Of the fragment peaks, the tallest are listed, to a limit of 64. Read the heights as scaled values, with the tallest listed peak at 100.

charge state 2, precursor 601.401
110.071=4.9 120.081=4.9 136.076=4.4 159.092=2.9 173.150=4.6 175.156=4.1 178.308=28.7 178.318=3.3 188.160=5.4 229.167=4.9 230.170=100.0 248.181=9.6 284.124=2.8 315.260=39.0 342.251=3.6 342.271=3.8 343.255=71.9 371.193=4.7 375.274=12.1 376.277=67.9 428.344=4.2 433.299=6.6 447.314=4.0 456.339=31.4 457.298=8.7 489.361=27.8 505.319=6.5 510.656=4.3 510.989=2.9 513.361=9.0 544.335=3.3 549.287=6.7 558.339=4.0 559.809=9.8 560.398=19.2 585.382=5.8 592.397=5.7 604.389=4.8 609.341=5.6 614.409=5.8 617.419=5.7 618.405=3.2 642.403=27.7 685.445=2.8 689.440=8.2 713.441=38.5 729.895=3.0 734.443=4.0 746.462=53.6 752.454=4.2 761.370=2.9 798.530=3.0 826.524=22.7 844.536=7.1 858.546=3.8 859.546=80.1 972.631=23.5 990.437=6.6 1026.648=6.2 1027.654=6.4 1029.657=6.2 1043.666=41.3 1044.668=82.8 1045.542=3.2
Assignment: (+229.16)-ILGEAIK(+229.16), 98%
Observed mass: 1200.787 Da
Order not fixed by the main ion series: none
Explained peaks:
230.170: whole tag
315.260: a1
343.255: b1
371.193: internal LGEA
376.277: y1
428.344: a2
456.339: b2
489.361: y2
513.361: b3
560.398: y3
592.397: p-18(2+)
614.409: a4
642.403: b4
685.445: a5
689.440: y4
713.441: b5
746.462: y5
798.530: a6
826.524: b6
859.546: y6

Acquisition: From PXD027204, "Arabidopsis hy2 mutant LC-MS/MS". The specimen is from Arabidopsis thaliana. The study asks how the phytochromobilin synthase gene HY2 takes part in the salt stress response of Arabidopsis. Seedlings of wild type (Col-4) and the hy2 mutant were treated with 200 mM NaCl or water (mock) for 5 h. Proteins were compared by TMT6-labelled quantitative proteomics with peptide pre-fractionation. The sample: strain: Col-4; material: seedlings; genotype: wild type; medium: half-strength Murashige and Skoog, 1% sucrose, agar; fraction: 5. Peptides were produced with trypsin as the protease. Recorded with HCD fragmentation (instrument: Orbitrap Fusion Lumos).